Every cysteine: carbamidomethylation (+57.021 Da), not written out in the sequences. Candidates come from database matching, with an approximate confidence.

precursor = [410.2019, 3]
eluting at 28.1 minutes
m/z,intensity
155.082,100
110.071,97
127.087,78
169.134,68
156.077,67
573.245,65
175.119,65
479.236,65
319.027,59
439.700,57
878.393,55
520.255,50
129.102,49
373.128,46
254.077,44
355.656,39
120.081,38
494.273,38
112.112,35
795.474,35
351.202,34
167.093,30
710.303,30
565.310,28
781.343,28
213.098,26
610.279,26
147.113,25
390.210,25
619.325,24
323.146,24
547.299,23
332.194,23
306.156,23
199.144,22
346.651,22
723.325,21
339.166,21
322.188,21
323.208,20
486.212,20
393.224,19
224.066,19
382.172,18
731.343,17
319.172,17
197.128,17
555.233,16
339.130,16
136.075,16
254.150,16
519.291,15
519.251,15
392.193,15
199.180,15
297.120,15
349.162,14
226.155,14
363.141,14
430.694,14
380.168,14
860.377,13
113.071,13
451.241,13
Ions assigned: 156.077 -> y1 | 213.098 -> y2 | 373.128 -> y3 | 486.212 -> y4 | 573.245 -> y5 | 710.303 -> y6 | 355.656 -> y6++ | 781.343 -> y7 | 878.393 -> y8 | 439.700 -> y8++ | 155.082 -> b2 | 351.202 -> b4 | 519.291 -> b6 | 555.233 -> y5-H2O | 346.651 -> y6-H2O++ | 382.172 -> y7-H2O++ | 860.377 -> y8-H2O | 430.694 -> y8-H2O++ | 127.087 -> a2 | 323.208 -> a4 | 169.134 -> int(PV-CO) | 197.128 -> int(PV) | 254.150 -> int(GPV) | 306.156 -> int(PAH) | 110.071 -> imm. H
Leading candidate: PGPVPAHSLCGH (0.99)
Modified residues: only the fixed ones; Elemental formula: C53H81N17O15S; Share of listed intensity explained: 49%; Protein's organism: Homo sapiens; Observed mass: 1227.584 Da

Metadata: Origin (species): Homo sapiens. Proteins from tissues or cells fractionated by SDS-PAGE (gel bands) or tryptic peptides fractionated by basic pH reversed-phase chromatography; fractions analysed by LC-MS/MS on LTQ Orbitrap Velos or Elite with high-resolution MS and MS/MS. The sample: clinical group: histologically normal; time: adult; material: urinary bladder; extract: basic reversed-phase peptide fractionation; method: basic reversed-phase fractionation, LTQ Orbitrap Elite; fraction: 05. Peptide fragmentation: HCD.